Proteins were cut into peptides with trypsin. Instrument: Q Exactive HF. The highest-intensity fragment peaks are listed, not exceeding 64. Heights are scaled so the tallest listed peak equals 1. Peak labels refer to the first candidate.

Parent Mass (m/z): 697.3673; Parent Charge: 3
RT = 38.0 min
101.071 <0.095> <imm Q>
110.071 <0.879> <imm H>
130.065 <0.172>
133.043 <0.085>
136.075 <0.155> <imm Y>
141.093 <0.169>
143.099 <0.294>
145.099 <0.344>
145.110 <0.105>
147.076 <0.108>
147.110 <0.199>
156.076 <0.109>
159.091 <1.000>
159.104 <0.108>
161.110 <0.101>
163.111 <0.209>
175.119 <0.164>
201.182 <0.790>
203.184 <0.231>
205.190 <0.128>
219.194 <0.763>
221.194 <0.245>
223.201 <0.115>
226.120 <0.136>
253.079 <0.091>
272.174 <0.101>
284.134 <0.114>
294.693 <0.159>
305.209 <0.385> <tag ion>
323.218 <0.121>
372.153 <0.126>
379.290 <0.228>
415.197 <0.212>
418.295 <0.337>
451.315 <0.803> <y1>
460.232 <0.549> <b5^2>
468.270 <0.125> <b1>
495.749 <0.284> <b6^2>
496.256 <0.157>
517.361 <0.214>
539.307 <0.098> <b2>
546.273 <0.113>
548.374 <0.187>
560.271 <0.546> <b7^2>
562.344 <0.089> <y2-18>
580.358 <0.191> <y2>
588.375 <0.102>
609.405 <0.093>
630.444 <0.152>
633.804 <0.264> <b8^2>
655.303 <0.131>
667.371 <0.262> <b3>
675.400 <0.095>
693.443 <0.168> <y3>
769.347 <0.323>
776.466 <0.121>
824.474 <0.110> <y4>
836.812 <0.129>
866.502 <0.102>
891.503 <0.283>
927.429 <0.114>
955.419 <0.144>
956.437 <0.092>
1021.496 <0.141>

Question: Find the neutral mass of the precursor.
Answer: Taking the proton mass 1.00728 off the m/z and then multiplying by 3 gives 2089.080 Da.

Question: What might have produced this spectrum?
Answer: [iTRAQ8plex]-YAQHDAEFMLEK[iTRAQ8plex], 99%

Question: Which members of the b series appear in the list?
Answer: b1, b2, b3, b5, b6, b7 and b8.

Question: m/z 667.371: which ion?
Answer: The ion b3 gives the peak at m/z 667.371; it corresponds to the first 3 residues (YAQ), charge 1+.

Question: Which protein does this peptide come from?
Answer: HEPN domain-containing protein (C7M84_007805, A0A423TBC7), residues 187 to 198.

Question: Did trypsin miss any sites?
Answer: Zero.